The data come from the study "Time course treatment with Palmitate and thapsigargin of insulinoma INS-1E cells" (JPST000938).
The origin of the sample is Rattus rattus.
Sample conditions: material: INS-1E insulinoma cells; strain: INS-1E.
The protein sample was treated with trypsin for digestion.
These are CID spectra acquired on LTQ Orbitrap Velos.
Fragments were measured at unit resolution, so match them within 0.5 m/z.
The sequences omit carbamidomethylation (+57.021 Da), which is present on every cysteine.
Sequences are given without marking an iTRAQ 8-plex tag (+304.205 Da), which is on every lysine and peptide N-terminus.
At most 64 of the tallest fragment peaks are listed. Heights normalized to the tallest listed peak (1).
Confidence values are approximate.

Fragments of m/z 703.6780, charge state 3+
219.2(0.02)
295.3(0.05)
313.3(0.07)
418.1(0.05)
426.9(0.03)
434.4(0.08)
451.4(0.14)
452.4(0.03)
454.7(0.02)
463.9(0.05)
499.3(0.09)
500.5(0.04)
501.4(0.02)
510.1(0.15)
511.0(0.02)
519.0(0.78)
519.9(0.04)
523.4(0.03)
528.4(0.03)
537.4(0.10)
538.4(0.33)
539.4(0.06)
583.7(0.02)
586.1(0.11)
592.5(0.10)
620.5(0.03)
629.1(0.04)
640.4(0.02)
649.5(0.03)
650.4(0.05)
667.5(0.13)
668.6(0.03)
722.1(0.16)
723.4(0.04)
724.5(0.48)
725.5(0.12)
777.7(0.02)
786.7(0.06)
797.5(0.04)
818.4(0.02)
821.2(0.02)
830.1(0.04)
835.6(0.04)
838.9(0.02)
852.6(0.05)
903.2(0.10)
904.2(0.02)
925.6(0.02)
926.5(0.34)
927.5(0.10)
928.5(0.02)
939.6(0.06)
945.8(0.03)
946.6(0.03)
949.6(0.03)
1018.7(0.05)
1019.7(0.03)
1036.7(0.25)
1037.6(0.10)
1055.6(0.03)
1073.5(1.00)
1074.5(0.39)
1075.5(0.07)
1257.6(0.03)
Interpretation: ETDM[Oxidation]EFPSQGESK
Confidence: 99%
PTMs: oxidation on M4; Backbone bonds with an ion: 9 of 12
Peak assignments:
426.9 → y5++
451.4 → y1
452.4 → y1 isotope
510.1 → y7-H2O++
519.0 → y7++
528.4 → b6-H2O++
537.4 → b6++
538.4 → y2
539.4 → y2 isotope
586.1 → b7++
592.5 → y8++
620.5 → b8-H2O++
649.5 → y3-H2O
667.5 → y3
668.6 → y3 isotope
722.1 → b10++
724.5 → y4
725.5 → y4 isotope
786.7 → b11++
797.5 → b4
835.6 → y5-NH3
852.6 → y5
926.5 → b5
927.5 → b5 isotope
939.6 → y6
1018.7 → y7-H2O
1036.7 → y7
1037.6 → y7 isotope
1055.6 → b6-H2O
1073.5 → b6
1074.5 → b6 isotope
1257.6 → b8